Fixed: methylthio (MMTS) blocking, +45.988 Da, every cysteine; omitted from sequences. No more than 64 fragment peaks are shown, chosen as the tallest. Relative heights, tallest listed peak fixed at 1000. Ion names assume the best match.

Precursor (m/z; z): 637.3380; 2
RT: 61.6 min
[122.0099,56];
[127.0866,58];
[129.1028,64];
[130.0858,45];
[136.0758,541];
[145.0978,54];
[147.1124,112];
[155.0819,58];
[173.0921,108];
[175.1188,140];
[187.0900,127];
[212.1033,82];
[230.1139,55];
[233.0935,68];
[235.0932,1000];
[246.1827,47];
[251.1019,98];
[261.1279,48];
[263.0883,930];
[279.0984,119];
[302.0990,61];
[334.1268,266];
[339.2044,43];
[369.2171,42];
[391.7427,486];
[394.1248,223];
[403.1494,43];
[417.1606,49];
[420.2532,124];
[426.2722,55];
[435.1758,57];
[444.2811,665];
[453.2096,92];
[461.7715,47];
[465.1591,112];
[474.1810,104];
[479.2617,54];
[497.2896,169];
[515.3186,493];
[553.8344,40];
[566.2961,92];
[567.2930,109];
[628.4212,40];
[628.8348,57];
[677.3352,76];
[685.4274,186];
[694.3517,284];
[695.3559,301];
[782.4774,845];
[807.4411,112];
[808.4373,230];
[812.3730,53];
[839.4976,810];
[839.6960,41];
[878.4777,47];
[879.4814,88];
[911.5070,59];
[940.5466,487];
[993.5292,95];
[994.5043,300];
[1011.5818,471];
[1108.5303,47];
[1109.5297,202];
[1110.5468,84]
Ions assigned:
147.1124,y_1
246.1827,y_2
444.2811,y_4
515.3186,y_5
685.4274,y_7
782.4774,y_8
391.7427,y_8++
839.4976,y_9
420.2532,y_9++
940.5466,y_10
1011.5818,y_11
263.0883,b_2
334.1268,b_3
435.1758,b_4
129.1028,y_1-H2O
130.0858,y_1-NH3
426.2722,y_4-H2O
461.7715,y_10-H2O++
497.2896,y_11-H2O++
553.8344,y_12-H2O++
417.1606,b_4-H2O
474.1810,b_5-H2O
812.3730,b_9-H2O
122.0099,a_1
235.0932,a_2
127.0866,internal GP-CO
145.0978,internal AT-CO
155.0819,internal GP
173.0921,internal AT
212.1033,internal GPG
230.1139,internal ATG
339.2044,internal PGIA
Proposed peptide: CLATGPGIAPTVK [confident, 99%]
Modified residues: only the fixed ones
Elemental formula: C55H96N14O16S2
Monoisotopic mass: 1272.6570 Da
Mass error: +3.5 ppm
Intensity explained: 67%
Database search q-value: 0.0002
Source protein: Filamin B (Flnb, A0A0G2JXT8)
Protein's organism: Rattus norvegicus
Precursor neutral mass: 1272.661 Da
Order not fixed by the main ion series: C1-L2, G7-I8, P10-T11
Apparently also in the isolation window: YDDAIQLYDR (2+, m/z 636.30): y_1 175.1188, b_2 279.0984, b_3 394.1248, y_3 453.2096, b_4 465.1591, y_4 566.2961, y_5 694.3517, y_6 807.4411, y_7 878.4777, y_9 1108.5303

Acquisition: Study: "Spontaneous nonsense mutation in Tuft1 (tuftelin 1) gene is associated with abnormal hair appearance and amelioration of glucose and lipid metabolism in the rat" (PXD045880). Species: Rattus norvegicus. The sample: strain: BXH6 recombinant inbred; material: liver; genotype: Tuft1 nonsense mutant. Protease for the digest: trypsin. Instrument used: Orbitrap Exploris 480. Fragmentation used: HCD.